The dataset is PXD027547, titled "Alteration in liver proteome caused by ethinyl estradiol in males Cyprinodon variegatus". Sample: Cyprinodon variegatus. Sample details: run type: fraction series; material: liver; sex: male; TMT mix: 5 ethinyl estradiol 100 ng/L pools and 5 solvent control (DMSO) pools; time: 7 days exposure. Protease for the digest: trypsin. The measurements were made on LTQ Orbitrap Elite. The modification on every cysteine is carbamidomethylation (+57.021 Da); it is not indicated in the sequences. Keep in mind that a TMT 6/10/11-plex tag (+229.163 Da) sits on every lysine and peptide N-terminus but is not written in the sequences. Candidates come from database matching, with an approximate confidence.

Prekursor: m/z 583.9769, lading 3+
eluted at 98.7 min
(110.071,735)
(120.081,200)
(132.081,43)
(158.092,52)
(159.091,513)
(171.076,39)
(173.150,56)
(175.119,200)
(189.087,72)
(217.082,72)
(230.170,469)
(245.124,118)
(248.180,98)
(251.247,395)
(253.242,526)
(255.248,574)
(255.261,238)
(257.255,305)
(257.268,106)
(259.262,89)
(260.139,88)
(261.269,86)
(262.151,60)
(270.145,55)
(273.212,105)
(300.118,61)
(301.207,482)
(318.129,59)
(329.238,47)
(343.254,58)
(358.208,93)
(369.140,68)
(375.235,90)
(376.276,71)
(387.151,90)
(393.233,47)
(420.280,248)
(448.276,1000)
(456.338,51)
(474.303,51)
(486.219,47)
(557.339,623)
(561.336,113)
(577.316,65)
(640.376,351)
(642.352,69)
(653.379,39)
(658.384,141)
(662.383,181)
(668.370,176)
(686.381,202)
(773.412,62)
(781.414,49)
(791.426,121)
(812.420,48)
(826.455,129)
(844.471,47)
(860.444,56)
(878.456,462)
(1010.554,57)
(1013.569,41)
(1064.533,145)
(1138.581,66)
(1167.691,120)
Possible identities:
  AFHTWSETSVLSR: very high, 99%
Mods: only the fixed ones; Formula: C76[13C]4H121N20[15N]O23; Calculated mass: 1748.9049 Da; Precursor error: +2.3 ppm; Matched intensity: 62%; Bonds covered: 11 of 12; Protein: Methylmalonate-semialdehyde/malonate-semialdehyde dehydrogenase [acylating], mitochondrial (A0A3Q2EJU0); Position in protein: 80-92; Taxon: Cyprinodon variegatus; Observed mass: 1748.909 Da
Matched peaks: 110.071 [H immonium], 120.081 [F immonium], 158.092 [y1-NH3], 159.091 [W immonium], 171.076 [int. TS-H2O], 175.119 [y1], 189.087 [int. TS], 217.082 [int. SE], 230.170 [tag ion], 245.124 [y2-NH3], 262.151 [y2], 273.212 [a1], 300.118 [int. SET-H2O], 301.207 [b1], 318.129 [int. SET], 358.208 [y3-NH3], 375.235 [y3], 420.280 [a2], 448.276 [b2], 474.303 [y4], 557.339 [a3], 561.336 [y5], 658.384 [a4], 662.383 [y6], 668.370 [b4-H2O], 686.381 [b4], 773.412 [y7-H2O], 791.426 [y7], 860.444 [y8-H2O], 878.456 [y8], 1064.533 [y9]